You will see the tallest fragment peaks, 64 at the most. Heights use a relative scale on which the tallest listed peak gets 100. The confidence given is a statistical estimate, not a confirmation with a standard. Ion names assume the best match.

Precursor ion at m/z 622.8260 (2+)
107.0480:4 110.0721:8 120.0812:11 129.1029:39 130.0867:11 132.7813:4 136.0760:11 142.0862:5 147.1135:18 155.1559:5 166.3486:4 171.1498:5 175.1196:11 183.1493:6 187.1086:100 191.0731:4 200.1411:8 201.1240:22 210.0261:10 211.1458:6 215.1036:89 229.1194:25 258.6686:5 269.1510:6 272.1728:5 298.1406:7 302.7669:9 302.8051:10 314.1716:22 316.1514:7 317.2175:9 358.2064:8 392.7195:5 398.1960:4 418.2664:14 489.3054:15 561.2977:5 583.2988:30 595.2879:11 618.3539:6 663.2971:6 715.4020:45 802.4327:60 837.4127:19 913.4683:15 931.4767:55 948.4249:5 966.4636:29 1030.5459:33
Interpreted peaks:
m/z 147.1135: y1 +K
m/z 317.2175: y3 +GL
m/z 418.2664: y4 +T
m/z 489.3054: y5 +A
m/z 618.3539: y6 +E
m/z 715.4020: y7 +P
m/z 358.2064: y7++
m/z 802.4327: y8 +S
m/z 931.4767: y9 +E
m/z 1030.5459: y10 +V
m/z 215.1036: b2 +DV
m/z 314.1716: b3 +V
m/z 129.1029: y1-H2O
m/z 130.0867: y1-NH3
m/z 392.7195: y8-H2O++
m/z 913.4683: y9-H2O
m/z 187.1086: a2
m/z 201.1240: internal VE-CO
m/z 229.1194: internal VE
m/z 298.1406: internal PEA
m/z 316.1514: internal VES
Best candidate: DVVESPEATGLK
Assignment confidence: almost certain, 99%
Alternatives: none
Molecular formula: C53H89N13O21 | Protein: Transmembrane protein 130 (Tmem130, A0ABK0M060) | Protein positions: 394-405 | Organism: Rattus norvegicus | Order not fixed by the main ion series: D1-V2, G10-L11

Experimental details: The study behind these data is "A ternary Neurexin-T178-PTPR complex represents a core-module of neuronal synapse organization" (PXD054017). Organisms in this study: Mus musculus and Rattus norvegicus. The peptides result from digestion with trypsin. Peptide fragmentation: HCD.